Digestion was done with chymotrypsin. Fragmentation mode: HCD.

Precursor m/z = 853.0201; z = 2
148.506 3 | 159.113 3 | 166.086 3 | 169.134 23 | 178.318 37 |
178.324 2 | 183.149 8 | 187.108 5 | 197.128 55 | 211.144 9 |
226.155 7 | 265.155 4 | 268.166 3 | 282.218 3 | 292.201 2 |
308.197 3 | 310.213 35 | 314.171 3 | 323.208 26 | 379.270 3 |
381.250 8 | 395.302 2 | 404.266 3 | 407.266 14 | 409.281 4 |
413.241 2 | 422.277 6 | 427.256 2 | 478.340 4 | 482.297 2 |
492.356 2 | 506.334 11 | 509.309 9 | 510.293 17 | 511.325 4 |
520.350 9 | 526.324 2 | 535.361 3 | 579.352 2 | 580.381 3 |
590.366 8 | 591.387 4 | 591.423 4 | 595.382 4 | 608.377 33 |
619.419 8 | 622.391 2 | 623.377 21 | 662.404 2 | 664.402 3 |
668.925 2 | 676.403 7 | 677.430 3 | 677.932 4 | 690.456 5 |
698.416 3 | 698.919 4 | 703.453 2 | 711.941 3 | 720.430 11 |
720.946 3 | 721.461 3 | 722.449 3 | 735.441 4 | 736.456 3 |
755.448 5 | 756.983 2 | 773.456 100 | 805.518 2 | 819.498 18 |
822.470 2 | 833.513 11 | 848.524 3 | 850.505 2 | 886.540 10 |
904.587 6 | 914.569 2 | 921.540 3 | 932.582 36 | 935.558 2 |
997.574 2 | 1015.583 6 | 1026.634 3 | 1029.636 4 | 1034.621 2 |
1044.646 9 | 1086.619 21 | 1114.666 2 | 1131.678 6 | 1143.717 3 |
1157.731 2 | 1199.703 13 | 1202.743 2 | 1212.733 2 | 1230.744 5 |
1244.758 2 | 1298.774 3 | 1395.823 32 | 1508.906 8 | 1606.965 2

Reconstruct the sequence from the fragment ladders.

At charge 2+, a precursor m/z of 853.0201 gives a neutral mass of 1704.026 Da.

The y series is read from the C-terminus and starts from water plus a proton (19.018):
y1 166.086: +147.068 = F
y2 265.155: +99.069 = V
y 579.352: +314.197 = a gap that this step does not resolve
y 676.403: +97.051 = P
y 773.456: +97.053 = P
y 886.540: +113.084 = L/I
y 1015.583: +129.043 = E
y 1086.619: +71.036 = A
y 1199.703: +113.084 = L/I
y 1298.774: +99.071 = V
y 1395.823: +97.049 = P
y 1508.906: +113.083 = L/I
Interval from the last y ion to the full peptide (MH+): 196.13 = a gap consistent with P + V

Here is the b series, read from the N-terminus and starting from a proton (1.007):
b2 197.128: +196.121 = a gap consistent with P + V
b3 310.213: +113.085 = L/I
b4 407.266: +97.053 = P
b5 506.334: +99.068 = V
b6 619.419: +113.085 = L/I
b7 690.456: +71.037 = A
b8 819.498: +129.042 = E
b9 932.582: +113.084 = L/I
b10 1029.636: +97.054 = P

So far the sequence reads <gap 196.121>LPVLAELPP<gap 314.197>VF, with masses in place of the unread parts. Leu and Ile weigh the same, so both are written L.

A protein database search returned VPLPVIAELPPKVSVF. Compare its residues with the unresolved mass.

- VP: calculated 196.121, observed 196.121
- KVS: calculated 314.195, observed 314.197
Calculated mass 1704.023 Da; observed 1704.026 Da.

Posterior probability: 0.99
Fragment ions: 159.113 int. VS-CO | 166.086 y1 | 169.134 a2 | 183.149 int. PL-CO | 187.108 int. VS | 197.128 b2 | 211.144 int. PL | 226.155 int. PK | 265.155 y2 | 282.218 a3 | 292.201 b3-H2O | 308.197 int. PLP | 310.213 b3 | 314.171 int. IAE | 323.208 int. PPK | 379.270 a4 | 381.250 int. PVIA | 407.266 b4 | 413.241 int. VIAE | 422.277 int. PPKV | 427.256 int. IAEL | 478.340 a5 | 506.334 b5 | 509.309 int. PPKVS | 510.293 int. PVIAE | 511.325 int. PKVSV | 520.350 int. PLPVI | 579.352 y5 | 591.387 int. PLPVIA | 591.423 a6 | 608.377 int. PPKVSV | 619.419 b6 | 623.377 int. PVIAEL | 676.403 y6 | 677.430 b13++ | 677.932 b13++ isotope | 690.456 b7 | 698.416 y13++ | 698.919 y13++ isotope | 711.941 b14-H2O++ | 720.946 b14++ | 755.448 y7-H2O | 773.456 y7 | 819.498 b8 | 886.540 y8 | 904.587 a9 | 914.569 b9-H2O | 932.582 b9 | 997.574 y9-H2O | 1015.583 y9 | 1029.636 b10 | 1086.619 y10 | 1199.703 y11 | 1298.774 y12 | 1395.823 y13 | 1508.906 y14